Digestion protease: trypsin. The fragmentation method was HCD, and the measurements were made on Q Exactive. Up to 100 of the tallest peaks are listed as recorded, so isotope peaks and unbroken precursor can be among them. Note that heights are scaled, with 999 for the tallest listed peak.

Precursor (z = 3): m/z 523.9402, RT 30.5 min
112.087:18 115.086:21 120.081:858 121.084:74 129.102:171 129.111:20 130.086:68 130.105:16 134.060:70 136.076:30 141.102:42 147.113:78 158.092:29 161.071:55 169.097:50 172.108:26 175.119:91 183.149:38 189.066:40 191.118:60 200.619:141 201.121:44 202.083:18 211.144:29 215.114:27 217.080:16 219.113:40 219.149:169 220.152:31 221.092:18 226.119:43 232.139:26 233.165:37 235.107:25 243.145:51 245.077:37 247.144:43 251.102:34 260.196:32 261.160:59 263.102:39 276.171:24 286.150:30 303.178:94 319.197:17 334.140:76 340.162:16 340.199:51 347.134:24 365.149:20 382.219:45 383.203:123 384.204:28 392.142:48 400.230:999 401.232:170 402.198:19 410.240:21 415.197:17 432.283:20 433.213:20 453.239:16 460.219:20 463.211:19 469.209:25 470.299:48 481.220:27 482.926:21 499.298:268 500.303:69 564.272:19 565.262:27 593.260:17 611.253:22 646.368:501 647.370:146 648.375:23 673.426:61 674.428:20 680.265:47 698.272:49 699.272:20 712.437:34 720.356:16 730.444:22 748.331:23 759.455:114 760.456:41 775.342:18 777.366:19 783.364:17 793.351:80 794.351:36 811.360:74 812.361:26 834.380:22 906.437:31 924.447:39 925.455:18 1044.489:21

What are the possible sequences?
- FADYGGSLLFVPAGR (confidence 0.99)

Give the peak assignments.
400.230: y4
120.081: imm. F
646.368: y6
499.298: y5
401.232: y4 isotope
219.149: FV-CO internal
647.370: y6 isotope
200.619: y4++
383.203: y4-NH3
759.455: y7
303.178: y3
175.119: y1
793.351: b8-H2O
334.140: b3
121.084: imm. F isotope
811.360: b8
500.303: y5 isotope
191.118: a2
261.160: LF internal
169.097: PA internal
698.272: b7
680.265: b7-H2O
382.219: y4-H2O
201.121: SL internal
226.119: PAG internal
247.144: FV internal
141.102: PA-CO internal
760.456: y7 isotope
219.113: b2
924.447: b9
233.165: LF-CO internal
794.351: b8-H2O isotope
906.437: b9-H2O
220.152: FV-CO internal isotope
136.076: imm. Y
286.150: y3-NH3
158.092: y1-NH3
384.204: y4-NH3 isotope
215.114: y2-NH3
232.139: y2
812.361: b8 isotope
648.375: y6 2nd isotope
699.272: b7 isotope
202.083: GGS internal
221.092: YG internal
925.455: b9 isotope
112.087: imm. R-NH3
783.364: a8

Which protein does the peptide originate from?
Polygalacturonase (At4g23500, A0A5S9XVT1, Arabidopsis thaliana), residues 97 to 111; it is shared, with other genes numbering 3.

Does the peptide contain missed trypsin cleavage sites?
No site was missed.

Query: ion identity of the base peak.
mz=400.230; ion=y4; description=the last 4 residues (PAGR), charge 1+